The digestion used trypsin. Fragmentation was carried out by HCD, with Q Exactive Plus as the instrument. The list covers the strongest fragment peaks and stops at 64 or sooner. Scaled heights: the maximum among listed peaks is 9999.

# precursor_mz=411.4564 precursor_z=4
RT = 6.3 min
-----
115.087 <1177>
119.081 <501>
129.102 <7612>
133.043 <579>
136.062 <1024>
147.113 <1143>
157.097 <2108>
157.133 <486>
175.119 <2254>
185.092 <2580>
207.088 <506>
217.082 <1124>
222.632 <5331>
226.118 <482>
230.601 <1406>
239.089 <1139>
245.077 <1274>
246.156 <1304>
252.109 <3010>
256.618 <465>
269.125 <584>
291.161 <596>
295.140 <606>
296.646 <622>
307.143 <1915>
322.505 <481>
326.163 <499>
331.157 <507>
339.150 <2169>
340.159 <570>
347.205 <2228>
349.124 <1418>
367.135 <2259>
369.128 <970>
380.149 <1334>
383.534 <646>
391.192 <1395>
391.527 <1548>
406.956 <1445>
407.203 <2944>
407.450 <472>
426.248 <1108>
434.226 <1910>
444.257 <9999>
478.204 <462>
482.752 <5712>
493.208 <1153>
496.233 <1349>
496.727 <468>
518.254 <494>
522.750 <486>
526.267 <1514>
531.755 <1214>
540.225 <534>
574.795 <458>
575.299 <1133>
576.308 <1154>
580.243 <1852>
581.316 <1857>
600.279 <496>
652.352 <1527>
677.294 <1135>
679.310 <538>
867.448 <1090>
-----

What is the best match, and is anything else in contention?
HNDKPSPSQAHPTAR 0.99

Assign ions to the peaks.
PS-CO internal (157.097), y1 (175.119), PS internal (185.092), y4++ (222.632), y2 (246.156), b2 (252.109), y5++ (291.161), b5++ (296.646), b9+++ (331.157), b6++ (340.159), y3 (347.205), b3-H2O (349.124), b3 (367.135), y11+++ (383.534), p-H2O++++ (406.956), p-NH3++++ (407.203), y4-H2O (426.248), y8++ (434.226), y4 (444.257), b4-NH3 (478.204), y9++ (482.752), b9++ (496.233), b10-H2O++ (522.750), y10++ (526.267), b10++ (531.755), y11++ (574.795), y5 (581.316), b11++ (600.279), y6 (652.352), b6 (679.310), y8 (867.448)

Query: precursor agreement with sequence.
By calculation the m/z is 411.4566, which means an error of -0.4 ppm.

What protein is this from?
Ankyrin repeat protein 1 (GL50803_00101168, A8BA58, Giardia intestinalis), residues 1073 to 1087.

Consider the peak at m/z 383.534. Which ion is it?
Identity of m/z 383.534: y11+++ - the last 11 residues (PSPSQAHPTAR), charge 3+.